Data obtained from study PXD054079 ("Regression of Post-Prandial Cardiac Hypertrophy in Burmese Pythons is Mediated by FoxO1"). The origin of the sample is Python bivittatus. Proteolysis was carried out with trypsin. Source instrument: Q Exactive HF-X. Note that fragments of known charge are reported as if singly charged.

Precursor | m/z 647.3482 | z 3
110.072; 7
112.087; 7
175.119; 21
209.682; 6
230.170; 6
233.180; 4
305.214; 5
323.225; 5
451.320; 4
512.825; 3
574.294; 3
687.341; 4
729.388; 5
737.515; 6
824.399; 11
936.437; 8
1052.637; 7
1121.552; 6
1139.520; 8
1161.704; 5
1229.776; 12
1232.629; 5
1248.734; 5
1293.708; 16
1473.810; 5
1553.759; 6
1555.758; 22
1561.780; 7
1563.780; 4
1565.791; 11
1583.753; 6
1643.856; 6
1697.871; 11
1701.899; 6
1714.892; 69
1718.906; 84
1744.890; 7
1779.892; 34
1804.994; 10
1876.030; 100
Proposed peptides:
1) (tmtpro)-K(tmtpro)WEHSM(ox)NVER (prob. 0.90)
PTMs: a TMTpro tag on the N-terminus, a TMTpro tag on K1 and oxidation on M6
Chemical formula: C72[13C]14H136N20[15N]4O24S
Mass error: -0.2 ppm
Share of listed intensity explained: 15%
Bonds covered: 3 of 9
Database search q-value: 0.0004
Source protein: Mitochondrial coenzyme A transporter SLC25A42 (SLC25A42, A0A9F5IGT3)
Position in protein: 319-328
Measured neutral mass: 1939.023 Da
Fragment assignments: 175.119 [y1] | 824.399 [y7-CH4SO] | 1139.520 [y9-CH4SO] | 112.087 [imm(R-NH3)] | 1052.637 [b3] | 110.072 [imm(H)] | 737.515 [b1] | 1473.810 [b7-CH4SO] | 305.214 [intact tag] | 687.341 [y6-CH4SO]